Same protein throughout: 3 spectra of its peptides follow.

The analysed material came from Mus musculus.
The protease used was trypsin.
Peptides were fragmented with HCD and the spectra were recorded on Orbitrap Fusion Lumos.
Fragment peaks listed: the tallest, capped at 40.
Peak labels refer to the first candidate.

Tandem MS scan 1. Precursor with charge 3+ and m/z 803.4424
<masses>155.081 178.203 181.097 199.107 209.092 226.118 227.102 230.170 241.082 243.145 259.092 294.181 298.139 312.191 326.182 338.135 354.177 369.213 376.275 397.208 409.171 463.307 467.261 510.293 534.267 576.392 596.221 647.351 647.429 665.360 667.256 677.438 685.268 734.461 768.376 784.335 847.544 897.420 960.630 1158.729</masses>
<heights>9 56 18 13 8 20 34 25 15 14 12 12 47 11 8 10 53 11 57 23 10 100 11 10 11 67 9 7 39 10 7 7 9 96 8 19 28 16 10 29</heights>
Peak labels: 463.31 is y2+, 734.46 is y5+, 576.39 is y3+, 376.28 is y1+, 354.18 is internal-PGAQ, 298.14 is internal-PEA, 647.43 is y4+, 227.10 is internal-EP, 1158.73 is y9+, 847.54 is y6+, 230.17 is cleaved tag, 397.21 is internal-PEAV, 226.12 is internal-QP, 784.34 is b7+, 181.10 is internal-PT-H2O, 897.42 is b8+, 241.08 is b2-H2O+, 199.11 is internal-PT, 294.18 is internal-PTL-H2O, 259.09 is b2+, 312.19 is internal-PTL, 510.29 is internal-PEAVL, 960.63 is y7+, 155.08 is internal-PG, 596.22 is b5-H2O+, 685.27 is b6+, 209.09 is internal-EP-H2O, 667.26 is b6-H2O+
Top candidate: EEEPEAVLPGAQPTLISAISK(tmt)
Estimated confidence: near certain

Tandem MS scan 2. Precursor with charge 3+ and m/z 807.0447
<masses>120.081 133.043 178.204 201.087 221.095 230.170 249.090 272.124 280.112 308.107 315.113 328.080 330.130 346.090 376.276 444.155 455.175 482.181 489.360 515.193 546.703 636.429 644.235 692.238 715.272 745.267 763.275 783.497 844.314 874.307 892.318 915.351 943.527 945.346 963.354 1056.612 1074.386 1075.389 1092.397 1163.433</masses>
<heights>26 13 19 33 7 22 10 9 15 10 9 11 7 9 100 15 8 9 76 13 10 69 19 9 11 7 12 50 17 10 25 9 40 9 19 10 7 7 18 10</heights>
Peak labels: 376.28 is y1+, 489.36 is y2+, 636.43 is y3+, 783.50 is y4+, 943.53 is y5+, 201.09 is internal-EA, 120.08 is imm(F), 892.32 is b8+, 230.17 is cleaved tag, 963.35 is b9+, 644.24 is internal-PGC(cam)EAE, 1092.40 is b10+, 280.11 is internal-C(cam)F-CO, 444.16 is internal-PGC(cam)E, 515.19 is internal-PGC(cam)EA, 133.04 is imm(C(cam)), 763.28 is b7+, 1056.61 is y6+, 1163.43 is b11+, 874.31 is b8-H2O+, 249.09 is b2+, 308.11 is internal-C(cam)F, 692.24 is b6+, 315.11 is internal-PGC(cam), 272.12 is internal-AEA, 945.35 is b9-H2O+, 455.18 is internal-C(cam)FF, 1075.39 is b10-H2O+ 13C, 1074.39 is b10-H2O+, 221.10 is a2+, 330.13 is internal-EAE, 745.27 is b7-H2O+
Top candidate: M(ox)TPGC(cam)EAEAEAEALC(cam)FFIK(tmt)
Estimated confidence: near certain

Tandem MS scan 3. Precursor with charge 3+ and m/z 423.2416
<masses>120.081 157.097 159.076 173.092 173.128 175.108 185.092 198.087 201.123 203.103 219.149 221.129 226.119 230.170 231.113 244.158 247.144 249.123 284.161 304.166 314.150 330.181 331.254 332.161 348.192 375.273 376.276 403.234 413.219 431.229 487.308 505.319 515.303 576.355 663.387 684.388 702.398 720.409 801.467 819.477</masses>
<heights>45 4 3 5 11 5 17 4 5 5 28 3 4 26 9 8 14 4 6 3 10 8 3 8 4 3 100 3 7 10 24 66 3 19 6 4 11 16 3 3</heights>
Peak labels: 376.28 is y1+, 505.32 is y2+, 120.08 is imm(F), 219.15 is a2+, 230.17 is cleaved tag, 487.31 is y2-H2O+, 576.36 is y3+, 185.09 is internal-TT-H2O, 720.41 is y5+, 247.14 is b2+, 702.40 is y5-H2O+, 173.13 is internal-TV-CO, 431.23 is b4-H2O+, 231.11 is internal-FT-H2O, 244.16 is y2-H2O++, 330.18 is b3-H2O+, 663.39 is y4+, 203.10 is internal-TT, 175.11 is internal-TT-CO, 201.12 is internal-TV, 157.10 is internal-VG, 249.12 is internal-FT, 348.19 is b3+, 159.08 is internal-SA, 221.13 is internal-FT-CO, 801.47 is y6-H2O+, 819.48 is y6+
Top candidate: VFTTVGSAEK(tmt)
Estimated confidence: near certain

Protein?
Fatty acid synthase (Fasn, P19096).